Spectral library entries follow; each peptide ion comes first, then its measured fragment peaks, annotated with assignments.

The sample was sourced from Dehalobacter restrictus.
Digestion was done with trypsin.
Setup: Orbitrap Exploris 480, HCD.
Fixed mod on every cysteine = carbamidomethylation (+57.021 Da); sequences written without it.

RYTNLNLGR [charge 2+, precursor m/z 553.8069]
110.071   0.07
112.087   0.10 immonium R-NH3
113.071   0.01
115.086   0.06
116.071   0.03
120.081   0.01
129.102   0.03
130.086   0.01
136.075   0.03 immonium Y
138.454   0.01
140.082   0.04
147.113   0.02
157.108   0.12 y1-H2O
158.092   0.12 y1-NH3
172.108   0.02
175.119   0.27 y1
198.087   0.01 int. TN-H2O
200.139   0.01 int. NL-CO
204.077   0.01
211.010   0.02
215.114   0.11 y2-NH3
216.098   0.01 int. TN
221.103   0.01
228.134   0.02 int. NL
232.140   0.04 y2
233.129   0.04
260.140   0.01
261.124   0.02
275.151   0.10
292.177   0.02 a2
303.146   0.04 b2-NH3
320.172   0.02 b2
324.677   0.01 b5(2+)
328.198   0.05 y3-NH3
338.182   0.01
345.224   0.03 y3
377.202   0.01
421.220   0.02 b3
431.256   0.02
438.246   0.01
442.241   0.03 y4-NH3
447.232   0.04
459.267   0.04 y4
466.751   0.02 b8(2+)
515.275   0.02
518.235   0.04 b4-NH3
522.262   0.03
523.280   0.05
528.272   0.02
531.794   0.12
535.262   0.10 b4
536.258   0.02
536.287   0.03
536.782   0.06
542.805   0.01
544.802   0.09 precursor-H2O(2+)
545.294   1.00 precursor-NH3(2+)
548.279   0.03
572.349   0.05 y5
577.312   0.02
603.322   0.02
618.233   0.01
620.353   0.05 a5
631.318   0.03 b5-NH3
639.430   0.01
648.347   0.12 b5
665.374   0.03
667.427   0.02
669.366   0.02 y6-NH3
686.390   0.05 y6
717.363   0.01
734.392   0.02 a6
745.362   0.07 b6-NH3
762.388   0.26 b6
762.476   0.01
769.432   0.02 y7-H2O
787.441   0.20 y7
823.423   0.02
830.451   0.03
847.475   0.10 a7
858.445   0.02 b7-NH3
875.474   0.07 b7
888.488   0.01
904.500   0.06 a8
906.470   0.01
915.467   0.05 b8-NH3
932.495   0.14 b8
949.525   0.01
950.505   0.34 y8
960.492   0.03
1003.523   0.01
1030.529   0.01
1047.556   0.14
Confidence: 99%